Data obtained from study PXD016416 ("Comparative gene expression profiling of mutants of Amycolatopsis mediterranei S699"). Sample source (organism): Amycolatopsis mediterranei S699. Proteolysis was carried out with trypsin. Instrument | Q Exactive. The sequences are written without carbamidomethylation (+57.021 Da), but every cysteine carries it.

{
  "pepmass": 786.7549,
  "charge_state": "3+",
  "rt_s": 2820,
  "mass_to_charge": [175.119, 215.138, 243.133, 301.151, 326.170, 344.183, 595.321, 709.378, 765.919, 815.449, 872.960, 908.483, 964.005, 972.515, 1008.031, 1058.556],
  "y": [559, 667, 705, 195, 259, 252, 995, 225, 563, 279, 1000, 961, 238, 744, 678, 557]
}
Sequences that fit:
1. LETAQADVLLDHLGPIRPEDR (prob. 0.99)
Modifications: none
Elemental formula: C102H168N30O34
Calculated monoisotopic mass: 2357.2339 Da
Share of listed intensity explained: 100%
Bonds covered: 10 of 20
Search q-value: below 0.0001
From protein: Methyltransferase (RAM_16485, A0A9R0NWE2)
Location: 71-91
Taxon: Amycolatopsis mediterranei
Precursor neutral mass: 2357.243 Da
Order not fixed by the main ion series: L1-E2, L10-D11, H12-D20
Labelled peaks: 175.119: y1; 595.321: y10++; 709.378: y12++; 765.919: y13++; 815.449: y14++; 872.960: y15++; 908.483: y16++; 972.515: y17++; 1008.031: y18++; 1058.556: y19++; 243.133: b2; 344.183: b3; 964.005: y17-NH3++; 326.170: b3-H2O; 215.138: a2; 301.151: int TAQ